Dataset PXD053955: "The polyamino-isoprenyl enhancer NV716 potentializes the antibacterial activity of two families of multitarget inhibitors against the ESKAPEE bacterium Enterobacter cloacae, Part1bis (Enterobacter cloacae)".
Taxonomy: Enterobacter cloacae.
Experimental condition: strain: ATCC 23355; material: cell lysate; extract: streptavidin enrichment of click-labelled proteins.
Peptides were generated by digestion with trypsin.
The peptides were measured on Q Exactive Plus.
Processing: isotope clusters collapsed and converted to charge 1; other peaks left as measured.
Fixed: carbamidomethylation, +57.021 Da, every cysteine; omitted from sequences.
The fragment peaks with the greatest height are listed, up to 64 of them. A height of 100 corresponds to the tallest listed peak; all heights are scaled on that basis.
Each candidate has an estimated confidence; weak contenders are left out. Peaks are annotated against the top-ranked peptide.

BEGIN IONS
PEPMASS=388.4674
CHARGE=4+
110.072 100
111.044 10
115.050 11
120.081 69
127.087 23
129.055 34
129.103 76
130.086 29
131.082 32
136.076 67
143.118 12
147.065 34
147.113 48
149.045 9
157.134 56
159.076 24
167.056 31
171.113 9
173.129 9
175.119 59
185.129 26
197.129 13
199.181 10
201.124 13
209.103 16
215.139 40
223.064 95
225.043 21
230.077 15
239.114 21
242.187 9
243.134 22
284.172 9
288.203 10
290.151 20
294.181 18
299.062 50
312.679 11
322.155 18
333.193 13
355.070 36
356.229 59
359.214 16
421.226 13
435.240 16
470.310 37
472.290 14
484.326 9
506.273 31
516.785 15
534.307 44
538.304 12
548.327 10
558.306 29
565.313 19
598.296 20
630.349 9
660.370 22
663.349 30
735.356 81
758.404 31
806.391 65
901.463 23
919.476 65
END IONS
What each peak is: 147.11 = y_1 | 284.17 = y_2 | 598.30 = y_5 | 735.36 = y_6 | 806.39 = y_7 | 919.48 = y_8 | 516.79 = y_9++ | 185.13 = b_2 | 356.23 = b_3 | 129.10 = y_1-H2O | 130.09 = y_1-NH3 | 901.46 = y_8-H2O | 157.13 = a_2 | 110.07 = imm(H) | 136.08 = imm(Y)
ID: AIK[Carbamyl]YLLAHEQGHK
Confidence: fairly high, 85%
Close rivals: another sequence or form (very low, 15%)
Precursor error: +2.6 ppm
Matched intensity: 39%
Protein's organism: Enterobacter cloacae
Precursor neutral mass: 1549.840 Da
Residues the ladder does not order: A1-I2, E9-G11